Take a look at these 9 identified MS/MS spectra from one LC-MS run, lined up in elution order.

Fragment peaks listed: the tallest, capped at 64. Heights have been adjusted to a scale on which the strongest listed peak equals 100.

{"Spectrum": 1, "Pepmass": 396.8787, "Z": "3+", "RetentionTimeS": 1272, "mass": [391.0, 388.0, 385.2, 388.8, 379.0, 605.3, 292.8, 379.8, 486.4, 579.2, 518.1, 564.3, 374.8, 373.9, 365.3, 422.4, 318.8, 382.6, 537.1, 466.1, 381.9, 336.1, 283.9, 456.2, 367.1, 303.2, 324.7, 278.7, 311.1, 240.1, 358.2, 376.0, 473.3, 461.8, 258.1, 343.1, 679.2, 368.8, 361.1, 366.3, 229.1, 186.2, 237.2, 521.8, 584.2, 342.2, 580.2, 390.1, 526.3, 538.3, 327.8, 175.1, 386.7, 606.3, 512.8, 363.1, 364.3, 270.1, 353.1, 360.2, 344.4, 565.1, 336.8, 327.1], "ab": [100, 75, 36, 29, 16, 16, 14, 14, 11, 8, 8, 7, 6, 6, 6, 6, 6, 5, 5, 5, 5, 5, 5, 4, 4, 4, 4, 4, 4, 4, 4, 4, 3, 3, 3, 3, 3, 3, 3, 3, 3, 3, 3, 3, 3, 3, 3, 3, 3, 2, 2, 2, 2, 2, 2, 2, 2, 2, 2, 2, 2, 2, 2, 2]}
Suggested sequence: IRGEQSELEK (prob. 0.99)
Calculated monoisotopic mass: 1187.6146 Da
Mass error: -0.3 ppm
Peak identities: 270.1 is b2; 292.8 is b5++; 327.1 is b3; 391.0 is p-H2O+++; 456.2 is b4; 518.1 is y4; 584.2 is b5; 605.3 is y5; 606.3 is y5 iso1

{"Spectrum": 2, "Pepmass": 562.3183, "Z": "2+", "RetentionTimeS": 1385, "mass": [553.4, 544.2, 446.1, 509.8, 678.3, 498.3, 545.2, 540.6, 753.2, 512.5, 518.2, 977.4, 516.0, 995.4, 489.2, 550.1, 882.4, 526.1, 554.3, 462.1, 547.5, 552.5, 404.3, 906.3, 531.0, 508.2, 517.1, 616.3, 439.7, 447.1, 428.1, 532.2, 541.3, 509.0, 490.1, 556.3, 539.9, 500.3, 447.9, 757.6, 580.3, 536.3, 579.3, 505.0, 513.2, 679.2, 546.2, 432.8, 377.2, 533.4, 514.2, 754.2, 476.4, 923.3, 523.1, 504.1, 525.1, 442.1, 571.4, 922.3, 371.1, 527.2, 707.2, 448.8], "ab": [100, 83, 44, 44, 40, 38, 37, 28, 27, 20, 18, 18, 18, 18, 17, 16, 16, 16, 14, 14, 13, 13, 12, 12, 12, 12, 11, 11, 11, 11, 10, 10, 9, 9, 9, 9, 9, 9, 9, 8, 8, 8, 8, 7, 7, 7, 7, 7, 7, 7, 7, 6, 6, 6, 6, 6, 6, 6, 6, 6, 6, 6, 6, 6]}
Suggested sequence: KLEHAVPMAK (prob. 0.99)
Calculated monoisotopic mass: 1122.6219 Da
Mass error: +0.1 ppm
Peak identities: 371.1 is b3; 377.2 is y7++; 428.1 is y4-H2O; 446.1 is y4; 447.1 is y4 iso1; 489.2 is b9++ or y9-H2O++; 498.3 is y9++; 508.2 is b4; 545.2 is y5; 546.2 is y5 iso1; 553.4 is p-H2O++; 579.3 is b5; 616.3 is y6; 678.3 is b6; 679.2 is b6 iso1; 753.2 is y7; 754.2 is y7 iso1; 882.4 is y8; 906.3 is b8; 977.4 is b9; 995.4 is y9

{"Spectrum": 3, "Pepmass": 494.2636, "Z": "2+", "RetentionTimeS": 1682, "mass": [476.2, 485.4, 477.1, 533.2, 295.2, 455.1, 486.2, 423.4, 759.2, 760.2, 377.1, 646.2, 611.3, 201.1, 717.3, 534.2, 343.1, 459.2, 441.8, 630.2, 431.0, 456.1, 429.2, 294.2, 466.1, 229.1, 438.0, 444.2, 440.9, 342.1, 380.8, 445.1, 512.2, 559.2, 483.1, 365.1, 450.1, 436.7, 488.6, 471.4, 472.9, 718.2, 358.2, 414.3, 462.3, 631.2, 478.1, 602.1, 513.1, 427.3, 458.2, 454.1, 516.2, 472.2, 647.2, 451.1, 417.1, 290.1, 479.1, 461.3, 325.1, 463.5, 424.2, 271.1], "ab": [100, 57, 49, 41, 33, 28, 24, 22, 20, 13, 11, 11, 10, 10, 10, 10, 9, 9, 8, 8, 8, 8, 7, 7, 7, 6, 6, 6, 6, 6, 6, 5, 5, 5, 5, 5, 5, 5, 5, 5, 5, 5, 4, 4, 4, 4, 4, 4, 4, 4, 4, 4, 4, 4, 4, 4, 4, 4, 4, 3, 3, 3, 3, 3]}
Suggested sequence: AAQALGVSDR (prob. 0.99)
Calculated monoisotopic mass: 986.5145 Da
Mass error: -1.9 ppm
Peak identities: 271.1 is b3; 290.1 is y2; 325.1 is b4-NH3; 342.1 is b4; 377.1 is y3; 423.4 is y8++; 455.1 is b5; 456.1 is b5 iso1; 459.2 is y4-NH3 or y9++; 476.2 is y4; 485.4 is p-H2O++; 512.2 is b6; 516.2 is y5-NH3; 533.2 is y5; 534.2 is y5 iso1; 611.3 is b7; 646.2 is y6; 647.2 is y6 iso1; 717.3 is y7; 718.2 is y7 iso1

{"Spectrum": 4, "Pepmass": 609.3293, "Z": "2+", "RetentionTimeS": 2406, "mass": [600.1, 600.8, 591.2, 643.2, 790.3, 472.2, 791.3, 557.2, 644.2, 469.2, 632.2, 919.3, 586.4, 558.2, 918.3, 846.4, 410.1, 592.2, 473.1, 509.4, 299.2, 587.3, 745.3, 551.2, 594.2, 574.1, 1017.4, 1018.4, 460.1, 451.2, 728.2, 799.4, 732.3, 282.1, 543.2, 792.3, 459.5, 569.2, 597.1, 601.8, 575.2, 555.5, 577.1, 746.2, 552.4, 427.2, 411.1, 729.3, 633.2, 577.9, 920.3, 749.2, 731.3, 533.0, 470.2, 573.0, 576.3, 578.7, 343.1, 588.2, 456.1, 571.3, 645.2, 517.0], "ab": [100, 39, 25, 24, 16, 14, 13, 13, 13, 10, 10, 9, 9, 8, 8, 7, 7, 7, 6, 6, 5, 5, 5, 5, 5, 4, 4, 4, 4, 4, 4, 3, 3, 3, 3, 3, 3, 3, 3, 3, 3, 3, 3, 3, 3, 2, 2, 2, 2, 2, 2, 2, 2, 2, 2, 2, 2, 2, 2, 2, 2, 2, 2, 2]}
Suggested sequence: QSGVTIYPPQK (prob. 0.90)
Calculated monoisotopic mass: 1216.6452 Da
Mass error: -0.9 ppm
Peak identities: 451.2 is y4-H2O; 469.2 is y4; 470.2 is y4 iso1; 569.2 is b6-NH3; 586.4 is b6; 600.1 is p-H2O++; 632.2 is y5; 633.2 is y5 iso1; 731.3 is b7-H2O; 732.3 is b7-NH3; 745.3 is y6; 746.2 is y6 iso1; 749.2 is b7

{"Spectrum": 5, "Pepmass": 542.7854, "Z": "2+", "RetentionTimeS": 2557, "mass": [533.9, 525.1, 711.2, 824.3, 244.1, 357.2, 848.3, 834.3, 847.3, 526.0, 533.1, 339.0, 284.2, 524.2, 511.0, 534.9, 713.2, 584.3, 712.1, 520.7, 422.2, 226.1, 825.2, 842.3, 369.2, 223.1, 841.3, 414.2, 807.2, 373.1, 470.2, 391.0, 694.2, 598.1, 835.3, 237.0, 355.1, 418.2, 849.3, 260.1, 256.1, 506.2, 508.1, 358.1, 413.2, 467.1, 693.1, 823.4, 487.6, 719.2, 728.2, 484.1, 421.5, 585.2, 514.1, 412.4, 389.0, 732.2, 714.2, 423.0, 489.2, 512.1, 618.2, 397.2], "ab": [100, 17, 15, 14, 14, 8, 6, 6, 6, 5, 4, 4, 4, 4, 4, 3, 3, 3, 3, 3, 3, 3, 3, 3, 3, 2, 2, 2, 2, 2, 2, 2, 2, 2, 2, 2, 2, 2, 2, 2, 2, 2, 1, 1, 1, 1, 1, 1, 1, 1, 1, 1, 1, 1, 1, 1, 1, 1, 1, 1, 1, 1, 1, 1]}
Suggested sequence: QNEENLLPK (prob. 0.99)
Calculated monoisotopic mass: 1083.5560 Da
Mass error: +0.2 ppm
Peak identities: 244.1 is y2; 357.2 is y3; 358.1 is y3 iso1; 470.2 is y4; 533.9 is p-H2O++; 584.3 is y5; 585.2 is y5 iso1; 711.2 is b6-NH3; 712.1 is b6-NH3 iso1; 824.3 is b7-NH3; 825.2 is b7-NH3 iso1; 841.3 is b7; 842.3 is y7

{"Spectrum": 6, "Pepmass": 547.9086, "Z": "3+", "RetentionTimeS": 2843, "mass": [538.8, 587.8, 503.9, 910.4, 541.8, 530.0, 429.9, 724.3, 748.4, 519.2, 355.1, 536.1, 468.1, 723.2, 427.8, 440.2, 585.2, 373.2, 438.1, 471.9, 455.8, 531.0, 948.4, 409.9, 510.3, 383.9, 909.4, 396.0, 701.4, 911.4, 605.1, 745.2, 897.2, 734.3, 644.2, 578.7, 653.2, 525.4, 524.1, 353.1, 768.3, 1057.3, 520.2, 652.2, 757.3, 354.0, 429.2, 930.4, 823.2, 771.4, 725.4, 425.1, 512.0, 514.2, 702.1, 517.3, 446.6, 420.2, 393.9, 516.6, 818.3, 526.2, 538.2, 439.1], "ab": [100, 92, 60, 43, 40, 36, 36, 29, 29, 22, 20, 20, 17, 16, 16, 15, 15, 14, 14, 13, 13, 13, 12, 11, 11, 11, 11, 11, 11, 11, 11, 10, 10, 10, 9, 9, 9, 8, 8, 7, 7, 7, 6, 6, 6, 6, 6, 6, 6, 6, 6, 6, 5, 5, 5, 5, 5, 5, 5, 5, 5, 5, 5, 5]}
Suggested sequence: [Gln->pyro-Glu]-QENIHYEC[Carbamidomethyl]FGPHK (prob. 0.99)
Calculated monoisotopic mass: 1640.7042 Da
Mass error: -0.1 ppm
Peak identities: 355.1 is b3; 373.2 is y6++; 420.2 is y4-H2O; 429.9 is y10+++; 438.1 is y4; 439.1 is y4 iso1; 440.2 is b7-H2O++ or a4; 468.1 is b4; 519.2 is y8++; 541.8 is p-H2O+++; 585.2 is y5; 587.8 is y9++; 605.1 is b5; 644.2 is y10++; 701.4 is y11++; 745.2 is y6; 748.4 is b12++; 768.3 is b6; 897.2 is b7; 1057.3 is b8

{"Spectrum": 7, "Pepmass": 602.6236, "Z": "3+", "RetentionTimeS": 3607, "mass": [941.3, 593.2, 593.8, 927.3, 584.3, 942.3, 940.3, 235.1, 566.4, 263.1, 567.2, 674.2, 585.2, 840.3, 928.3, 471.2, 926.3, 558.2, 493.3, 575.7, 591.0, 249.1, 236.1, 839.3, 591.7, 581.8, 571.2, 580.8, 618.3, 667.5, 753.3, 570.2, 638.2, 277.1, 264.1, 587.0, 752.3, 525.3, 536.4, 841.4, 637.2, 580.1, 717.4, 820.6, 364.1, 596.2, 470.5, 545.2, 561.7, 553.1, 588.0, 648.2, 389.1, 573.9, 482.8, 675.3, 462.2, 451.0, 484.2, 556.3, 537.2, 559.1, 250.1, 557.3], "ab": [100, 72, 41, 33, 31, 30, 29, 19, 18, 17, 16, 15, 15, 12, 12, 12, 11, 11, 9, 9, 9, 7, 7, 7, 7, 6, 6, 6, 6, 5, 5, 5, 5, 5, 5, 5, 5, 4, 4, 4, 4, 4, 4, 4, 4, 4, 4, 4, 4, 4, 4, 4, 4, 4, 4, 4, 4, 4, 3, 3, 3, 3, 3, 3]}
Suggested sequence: ILEQC[Carbamidomethyl]LNNM[Oxidation]PEGPFK (prob. 0.90)
Calculated monoisotopic mass: 1804.8488 Da
Mass error: +0.1 ppm
Peak identities: 493.3 is b8++; 525.3 is y9++; 567.2 is b9++; 581.8 is y10++; 674.2 is y6; 675.3 is y6 iso1

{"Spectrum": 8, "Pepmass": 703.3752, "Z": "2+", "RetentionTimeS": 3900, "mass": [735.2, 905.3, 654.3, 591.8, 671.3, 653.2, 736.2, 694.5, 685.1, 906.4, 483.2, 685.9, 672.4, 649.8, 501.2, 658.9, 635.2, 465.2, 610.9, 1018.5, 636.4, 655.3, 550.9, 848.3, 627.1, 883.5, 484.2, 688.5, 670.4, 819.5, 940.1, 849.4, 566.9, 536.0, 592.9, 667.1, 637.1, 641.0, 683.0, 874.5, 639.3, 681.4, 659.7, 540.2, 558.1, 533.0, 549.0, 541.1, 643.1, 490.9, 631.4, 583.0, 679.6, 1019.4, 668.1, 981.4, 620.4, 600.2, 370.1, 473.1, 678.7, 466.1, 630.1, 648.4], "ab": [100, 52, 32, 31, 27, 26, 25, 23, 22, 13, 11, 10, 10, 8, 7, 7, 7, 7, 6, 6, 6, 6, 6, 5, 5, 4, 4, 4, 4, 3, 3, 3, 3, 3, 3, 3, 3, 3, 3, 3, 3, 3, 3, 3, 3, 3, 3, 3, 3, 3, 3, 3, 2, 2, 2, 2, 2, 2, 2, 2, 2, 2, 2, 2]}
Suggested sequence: ANTTIGIPGTFSAR (prob. 0.90)
Calculated monoisotopic mass: 1404.7361 Da
Mass error: -0.2 ppm
Peak identities: 370.1 is b4-H2O; 473.1 is a5; 483.2 is b5-H2O; 501.2 is b5; 540.2 is b6-H2O; 558.1 is b6; 653.2 is b7-H2O; 654.3 is b7-NH3; 655.3 is b7-NH3 iso1; 671.3 is b7; 672.4 is b7 iso1; 694.5 is p-H2O++; 735.2 is y7; 736.2 is y7 iso1; 848.3 is y8; 849.4 is y8 iso1; 905.3 is y9; 906.4 is y9 iso1; 1018.5 is y10; 1019.4 is y10 iso1

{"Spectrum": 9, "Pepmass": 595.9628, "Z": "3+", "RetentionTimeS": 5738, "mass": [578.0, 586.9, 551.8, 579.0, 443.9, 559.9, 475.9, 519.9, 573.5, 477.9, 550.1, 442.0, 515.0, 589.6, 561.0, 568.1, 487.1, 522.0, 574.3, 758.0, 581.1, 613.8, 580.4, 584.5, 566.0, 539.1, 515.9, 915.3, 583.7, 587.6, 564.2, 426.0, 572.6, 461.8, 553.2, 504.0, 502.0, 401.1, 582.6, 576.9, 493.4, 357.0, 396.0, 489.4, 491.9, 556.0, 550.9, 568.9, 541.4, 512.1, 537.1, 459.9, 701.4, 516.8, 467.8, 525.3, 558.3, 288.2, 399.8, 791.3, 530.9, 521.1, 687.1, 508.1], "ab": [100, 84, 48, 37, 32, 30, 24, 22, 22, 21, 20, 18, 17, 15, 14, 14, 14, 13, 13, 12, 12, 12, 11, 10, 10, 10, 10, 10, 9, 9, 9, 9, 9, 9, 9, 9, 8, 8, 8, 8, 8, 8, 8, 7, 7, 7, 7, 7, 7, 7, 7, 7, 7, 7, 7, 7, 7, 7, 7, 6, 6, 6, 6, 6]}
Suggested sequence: FVNLVDLNIADYM[Oxidation]DK (prob. 0.90)
Calculated monoisotopic mass: 1784.8655 Da
Mass error: +0.6 ppm
Peak identities: 401.1 is b7++; 493.4 is y8++; 515.0 is b9++; 550.1 is y9++ or b10++; 573.5 is b5; 915.3 is b8

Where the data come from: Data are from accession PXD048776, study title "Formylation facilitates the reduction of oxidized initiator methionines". The sample originates from Escherichia coli. Recorded for this sample: method: C18 nanoLC, Orbitrap Fusion Lumos, positive mode, DDA CID. The digesting enzyme was trypsin. Precursor fragmentation: CID. Fragment masses are of low resolution, good to about 0.5 m/z.